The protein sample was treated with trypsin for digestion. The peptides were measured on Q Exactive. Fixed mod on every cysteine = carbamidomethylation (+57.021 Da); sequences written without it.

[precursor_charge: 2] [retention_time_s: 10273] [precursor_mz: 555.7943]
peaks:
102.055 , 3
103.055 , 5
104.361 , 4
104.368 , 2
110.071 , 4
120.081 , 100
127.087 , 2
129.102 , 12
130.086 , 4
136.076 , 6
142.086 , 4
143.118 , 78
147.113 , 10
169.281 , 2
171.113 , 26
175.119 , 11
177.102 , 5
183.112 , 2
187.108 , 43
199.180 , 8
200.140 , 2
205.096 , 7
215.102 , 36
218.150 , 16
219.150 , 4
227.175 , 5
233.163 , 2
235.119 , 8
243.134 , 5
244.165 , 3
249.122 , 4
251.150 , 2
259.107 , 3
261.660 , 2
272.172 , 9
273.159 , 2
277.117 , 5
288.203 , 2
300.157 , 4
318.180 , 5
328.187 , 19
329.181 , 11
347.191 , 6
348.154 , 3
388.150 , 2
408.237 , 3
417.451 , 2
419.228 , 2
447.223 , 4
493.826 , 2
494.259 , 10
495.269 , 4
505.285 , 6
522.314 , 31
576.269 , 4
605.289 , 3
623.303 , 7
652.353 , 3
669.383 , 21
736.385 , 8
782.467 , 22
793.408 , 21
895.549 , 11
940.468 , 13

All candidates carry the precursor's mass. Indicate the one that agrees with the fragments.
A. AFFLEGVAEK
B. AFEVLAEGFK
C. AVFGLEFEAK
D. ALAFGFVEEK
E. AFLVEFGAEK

C fits best.

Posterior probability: 99%
Ions assigned: imm E 102.055; imm F 120.081; y(1)-H2O 129.102; y(1)-NH3 130.086; a(2) 143.118; y(1) 147.113; b(2) 171.113; int(FG-CO) 177.102; y(2)-H2O 200.140; int(FG) 205.096; y(2) 218.150; int(LE) 243.134; int(EF-CO) 249.122; int(EF-H2O) 259.107; int(EF) 277.117; int(GLE) 300.157; b(3) 318.180; y(3)-H2O 329.181; y(3) 347.191; int(FEA) 348.154; int(FGLE) 447.223; y(4) 494.259; y(5)-H2O 605.289; y(5) 623.303; y(6) 736.385; y(7) 793.408; y(8) 940.468
Another precursor seems to contribute: DVILFPHLR (2+, m/z 555.33): y(1) 175.119; b(2) 215.102; y(2) 288.203; b(3) 328.187; y(4) 522.314; y(5) 669.383; y(6) 782.467; y(7) 895.549